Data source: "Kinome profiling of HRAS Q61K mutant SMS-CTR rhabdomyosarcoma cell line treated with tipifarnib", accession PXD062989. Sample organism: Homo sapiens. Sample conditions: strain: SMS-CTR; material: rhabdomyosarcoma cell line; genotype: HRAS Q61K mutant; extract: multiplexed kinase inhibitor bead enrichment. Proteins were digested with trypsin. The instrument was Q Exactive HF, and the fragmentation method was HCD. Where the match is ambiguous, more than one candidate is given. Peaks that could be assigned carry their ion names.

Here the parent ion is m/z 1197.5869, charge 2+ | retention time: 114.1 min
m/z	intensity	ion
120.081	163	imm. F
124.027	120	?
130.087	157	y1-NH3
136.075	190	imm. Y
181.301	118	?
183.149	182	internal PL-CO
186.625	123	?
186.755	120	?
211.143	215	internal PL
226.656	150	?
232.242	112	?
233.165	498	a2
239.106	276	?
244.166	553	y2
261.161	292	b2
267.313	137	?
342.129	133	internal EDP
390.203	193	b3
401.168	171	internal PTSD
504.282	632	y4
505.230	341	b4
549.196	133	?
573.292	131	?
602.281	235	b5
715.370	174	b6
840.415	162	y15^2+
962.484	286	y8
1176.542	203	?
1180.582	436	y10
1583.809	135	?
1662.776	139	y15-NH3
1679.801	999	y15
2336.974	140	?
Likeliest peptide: FLEDPLPTSDVFAGC[Carbamidomethyl]QIPYPK, probability 90%
Chemical formula: C111H164N24O33S; Theoretical neutral mass: 2393.1613 Da; Mass error: -0.9 ppm; Explained intensity: 76%; Bonds covered: 9 of 20; Source protein: Cyclin-dependent kinase 8 (CDK8, P49336); Protein's organism: Homo sapiens; Residues the ladder does not order: F1-L2, P7-V11, F12-A13, G14-I17, P18-Y19, P20-K21